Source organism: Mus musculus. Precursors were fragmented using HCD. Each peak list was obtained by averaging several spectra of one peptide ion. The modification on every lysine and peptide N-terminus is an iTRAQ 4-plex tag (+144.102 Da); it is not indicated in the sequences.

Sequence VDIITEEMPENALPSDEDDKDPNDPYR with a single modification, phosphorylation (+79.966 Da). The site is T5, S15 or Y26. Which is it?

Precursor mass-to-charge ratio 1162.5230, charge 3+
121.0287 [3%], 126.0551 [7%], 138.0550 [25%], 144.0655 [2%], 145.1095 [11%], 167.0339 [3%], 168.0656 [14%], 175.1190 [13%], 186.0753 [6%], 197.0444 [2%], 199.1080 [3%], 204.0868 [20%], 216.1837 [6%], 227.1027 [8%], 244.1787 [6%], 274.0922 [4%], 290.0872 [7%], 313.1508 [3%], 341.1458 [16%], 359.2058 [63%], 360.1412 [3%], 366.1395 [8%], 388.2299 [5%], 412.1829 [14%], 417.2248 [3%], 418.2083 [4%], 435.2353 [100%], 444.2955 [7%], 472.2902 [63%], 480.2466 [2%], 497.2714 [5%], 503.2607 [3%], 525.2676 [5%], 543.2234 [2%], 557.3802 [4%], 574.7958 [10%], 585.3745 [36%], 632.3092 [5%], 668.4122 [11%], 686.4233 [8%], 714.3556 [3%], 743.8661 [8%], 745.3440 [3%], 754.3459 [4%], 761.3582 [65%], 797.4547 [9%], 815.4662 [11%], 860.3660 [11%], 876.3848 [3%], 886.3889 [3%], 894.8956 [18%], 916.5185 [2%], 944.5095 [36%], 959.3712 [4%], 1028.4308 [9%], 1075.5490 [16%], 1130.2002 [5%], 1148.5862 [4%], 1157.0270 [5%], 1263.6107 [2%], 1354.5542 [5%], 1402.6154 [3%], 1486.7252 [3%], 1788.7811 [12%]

Localization to S15 is in line with b6 at 815.4662, b7 at 944.5095 and b8 at 1075.5490; localization to T5 is not. When tested against y3 at 435.2353, y8^2 at 574.7958 and y6 at 761.3582, the placement at S15 holds and the placement at Y26 does not. The modification is placed on S15, which gives VDIITEEMPENALPS[Phospho]DEDDKDPNDPYR.

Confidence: 0.99
Ions assigned: y3 (435.2353), y6 (761.3582), b2 (359.2058), b3 (472.2902), b7 (944.5095), b4 (585.3745), y14-98^2 (894.8956), PEN internal (341.1458), b8 (1075.5490), PENA internal (412.1829), y1 (175.1190), y14-98 (1788.7811), b5-18 (668.4122), b6 (815.4662), whole tag (145.1095), y8^2 (574.7958), b6-18 (797.4547), PE internal (227.1027), b5 (686.4233), a3 (444.2955), b1 (244.1787), a1 (216.1837), y19-98^2 (1157.0270), y9^2 (632.3092), DK internal (388.2299), PENAL internal (525.2676), y8 (1148.5862), y3-17 (418.2083), y11^2 (754.3459), a4 (557.3802), y3-18 (417.2248), TEE internal (360.1412), y11-18^2 (745.3440), b12 (1486.7252), PE-28 internal (199.1080), y7 (876.3848), DDK internal (503.2607), y9 (1263.6107), a7 (916.5185)